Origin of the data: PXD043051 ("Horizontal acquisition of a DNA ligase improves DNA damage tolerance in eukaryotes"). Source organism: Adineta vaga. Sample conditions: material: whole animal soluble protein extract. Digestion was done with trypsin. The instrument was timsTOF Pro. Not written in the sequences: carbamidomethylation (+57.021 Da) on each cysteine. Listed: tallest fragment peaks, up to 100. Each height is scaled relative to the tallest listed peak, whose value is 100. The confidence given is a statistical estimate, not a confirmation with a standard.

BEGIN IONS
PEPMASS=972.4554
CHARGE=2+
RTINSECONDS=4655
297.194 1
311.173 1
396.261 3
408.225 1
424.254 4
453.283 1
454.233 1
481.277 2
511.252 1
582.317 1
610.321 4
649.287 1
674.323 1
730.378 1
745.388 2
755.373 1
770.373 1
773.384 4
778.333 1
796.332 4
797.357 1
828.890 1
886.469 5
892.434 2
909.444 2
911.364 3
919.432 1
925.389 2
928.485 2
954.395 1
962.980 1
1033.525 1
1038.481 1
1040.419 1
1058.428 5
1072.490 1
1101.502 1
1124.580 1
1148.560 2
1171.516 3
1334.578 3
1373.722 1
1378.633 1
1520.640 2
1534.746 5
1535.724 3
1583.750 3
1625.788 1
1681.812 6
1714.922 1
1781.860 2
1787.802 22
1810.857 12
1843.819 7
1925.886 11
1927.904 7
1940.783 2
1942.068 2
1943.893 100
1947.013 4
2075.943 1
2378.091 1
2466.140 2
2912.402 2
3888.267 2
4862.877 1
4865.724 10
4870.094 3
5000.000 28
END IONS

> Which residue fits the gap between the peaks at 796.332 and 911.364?
The interval measures 115.032 and matches aspartate (D), residue mass 115.027.

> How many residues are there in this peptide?
The peptide has 17 residues.

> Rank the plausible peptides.
VGPGLGEYIFDKEEFED - almost certain

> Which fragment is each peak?
b4 at 311.17, a5 at 396.26, b5 at 424.25, a6 at 453.28, int. PGLGE at 454.23, b6 at 481.28, b7 at 610.32, a8 at 745.39, b8-H2O at 755.37, b8 at 773.38, y6-H2O at 778.33, y6 at 796.33, b9 at 886.47, y7 at 911.36, y8-H2O at 1040.42, y8 at 1058.43, b11 at 1148.56, y9 at 1171.52, y10 at 1334.58, y12 at 1520.64, b14 at 1534.75, b15 at 1681.81, y15 at 1787.80, b16 at 1810.86, parent at 1943.89

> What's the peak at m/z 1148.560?
m/z: 1148.560 | Ion: b11 | Description: the first 11 residues (VGPGLGEYIFD), charge 1+

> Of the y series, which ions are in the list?
y6, y7, y8, y9, y10, y12 and y15.

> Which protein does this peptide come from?
Ferritin (XAT740_LOCUS28357, A0A815CRQ3, Adineta ricciae), residues 179 to 195.